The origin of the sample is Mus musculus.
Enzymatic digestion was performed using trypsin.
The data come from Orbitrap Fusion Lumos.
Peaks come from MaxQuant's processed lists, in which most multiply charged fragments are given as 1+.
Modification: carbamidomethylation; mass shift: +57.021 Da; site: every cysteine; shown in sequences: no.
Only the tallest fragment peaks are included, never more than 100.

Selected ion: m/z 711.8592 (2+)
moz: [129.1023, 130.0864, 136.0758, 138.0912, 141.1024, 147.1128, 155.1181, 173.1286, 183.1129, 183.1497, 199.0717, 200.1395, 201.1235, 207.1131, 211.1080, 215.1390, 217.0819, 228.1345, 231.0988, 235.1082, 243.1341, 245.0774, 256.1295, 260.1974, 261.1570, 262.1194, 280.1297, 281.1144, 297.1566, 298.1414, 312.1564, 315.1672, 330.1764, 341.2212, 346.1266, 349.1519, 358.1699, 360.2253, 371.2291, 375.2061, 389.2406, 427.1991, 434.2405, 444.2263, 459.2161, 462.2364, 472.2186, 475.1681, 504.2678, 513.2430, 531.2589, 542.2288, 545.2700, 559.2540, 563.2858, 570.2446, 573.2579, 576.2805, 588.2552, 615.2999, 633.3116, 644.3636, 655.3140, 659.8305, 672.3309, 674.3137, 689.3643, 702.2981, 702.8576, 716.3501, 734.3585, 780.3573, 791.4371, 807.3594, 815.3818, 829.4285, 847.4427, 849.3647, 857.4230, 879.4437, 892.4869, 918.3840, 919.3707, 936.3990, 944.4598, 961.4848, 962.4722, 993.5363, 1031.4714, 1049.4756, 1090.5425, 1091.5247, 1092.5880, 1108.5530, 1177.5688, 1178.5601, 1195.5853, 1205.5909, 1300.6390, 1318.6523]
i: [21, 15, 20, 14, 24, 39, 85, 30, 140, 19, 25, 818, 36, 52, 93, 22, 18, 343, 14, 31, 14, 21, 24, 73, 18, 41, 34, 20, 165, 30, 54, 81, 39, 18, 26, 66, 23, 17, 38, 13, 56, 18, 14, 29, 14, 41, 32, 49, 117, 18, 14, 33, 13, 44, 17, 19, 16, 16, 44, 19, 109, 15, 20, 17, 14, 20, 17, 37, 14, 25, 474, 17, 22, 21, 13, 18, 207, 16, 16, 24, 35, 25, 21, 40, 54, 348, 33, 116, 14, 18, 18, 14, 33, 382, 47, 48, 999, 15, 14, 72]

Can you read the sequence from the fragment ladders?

The precursor sits at m/z 711.8592 with charge 2+, so the neutral mass is 1421.704 Da.

The y ladder begins at 19.018 (water plus a proton) and is read from the C-terminus:
y1 147.1128: +128.0950 = K
y2 260.1974: +113.0846 = L/I
y3 389.2406: +129.0432 = E
y4 504.2678: +115.0272 = D
y5 633.3116: +129.0438 = E
y6 734.3585: +101.0469 = T
y7 847.4427: +113.0842 = L/I
y8 961.4848: +114.0421 = N
y9 1108.5530: +147.0682 = F
y10 1195.5853: +87.0323 = S
From the last y ion to the whole peptide (MH+): 227.13 = maybe A + R, or L/I + N, or Q + V; order not shown

The b ladder begins at 1.007 (a proton) and is read from the N-terminus:
b2 228.1345: +227.1272 = maybe A + R, or L/I + N, or Q + V; order not shown
b3 315.1672: +87.0327 = S
b4 462.2364: +147.0692 = F
b5 576.2805: +114.0441 = N
b6 689.3643: +113.0838 = L/I

What the steps support is [227.1272 Da]SFNLTEDELK; they leave the rest open. Any L could be I.

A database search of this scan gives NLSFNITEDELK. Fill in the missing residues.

227.1272: NL, 227.127 by calculation
Peptide mass: 1421.704 Da (calculated).

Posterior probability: 0.99
What each peak is: 129.1023 [y(1)-H2O], 130.0864 [y(1)-NH3], 147.1128 [y(1)], 173.1286 [int. LS-CO], 183.1129 [int. LS-H2O], 200.1395 [a(2)], 201.1235 [int. LS], 207.1131 [int. SF-CO], 211.1080 [b(2)-NH3], 215.1390 [int. IT], 217.0819 [int. ED-CO], 228.1345 [b(2)], 231.0988 [int. TE], 235.1082 [int. SF], 243.1341 [int. EL], 245.0774 [int. ED], 260.1974 [y(2)], 262.1194 [int. FN], 297.1566 [b(3)-H2O], 298.1414 [b(3)-NH3], 315.1672 [b(3)], 346.1266 [int. TED], 349.1519 [int. SFN], 371.2291 [y(3)-H2O], 375.2061 [int. FNI], 389.2406 [y(3)], 434.2405 [a(4)], 444.2263 [b(4)-H2O], 462.2364 [b(4)], 475.1681 [int. TEDE], 504.2678 [y(4)], 559.2540 [b(5)-NH3], 576.2805 [b(5)], 615.2999 [y(5)-H2O], 633.3116 [y(5)], 672.3309 [b(6)-NH3], 689.3643 [b(6)], 702.8576 [parent-H2O++], 716.3501 [y(6)-H2O], 734.3585 [y(6)], 829.4285 [y(7)-H2O], 847.4427 [y(7)], 944.4598 [y(8)-NH3], 961.4848 [y(8)], 1090.5425 [y(9)-H2O], 1091.5247 [y(9)-NH3], 1108.5530 [y(9)], 1177.5688 [y(10)-H2O], 1178.5601 [y(10)-NH3], 1195.5853 [y(10)]